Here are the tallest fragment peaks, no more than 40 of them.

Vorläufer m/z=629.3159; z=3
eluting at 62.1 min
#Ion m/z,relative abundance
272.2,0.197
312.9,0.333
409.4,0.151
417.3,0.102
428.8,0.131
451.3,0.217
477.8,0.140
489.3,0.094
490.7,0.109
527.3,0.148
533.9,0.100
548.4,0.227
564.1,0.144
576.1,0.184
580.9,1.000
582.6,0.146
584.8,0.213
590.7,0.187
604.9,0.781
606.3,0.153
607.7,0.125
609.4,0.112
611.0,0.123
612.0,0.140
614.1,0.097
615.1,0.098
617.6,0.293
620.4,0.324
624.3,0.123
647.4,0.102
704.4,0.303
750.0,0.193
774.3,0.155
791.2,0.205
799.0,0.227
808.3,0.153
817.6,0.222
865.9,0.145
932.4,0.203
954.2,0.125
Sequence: [TMTpro]-ALSAGLDYS[Phospho]PPSAPR - secure, 98%
Calculated mass: 1884.9307 Da; Intensity explained: 38%; Cleavages seen: 9 of 14; Neutral mass: 1884.926 Da; Residues whose order the peaks leave open: A1-L2, S3-A4, P11-A13, P14-R15
Annotated peaks:
y2	272.2
y6 2+	312.9
y8-H3PO4 2+	428.8
y8 2+	477.8
b2	489.3
y5	527.3
b8 2+ or a3	548.4
y6-H2O	606.3
y11 2+	620.4
y6	624.3
b4	647.4
b5	704.4
y7	791.2
b13-H2O 2+	799.0
b6	817.6
b7	932.4

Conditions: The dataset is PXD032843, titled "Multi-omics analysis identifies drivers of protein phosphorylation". Biological source: Mus musculus. The peptides result from digestion with trypsin. Fragmentation used: CID. Fragment tolerance: 0.5 m/z.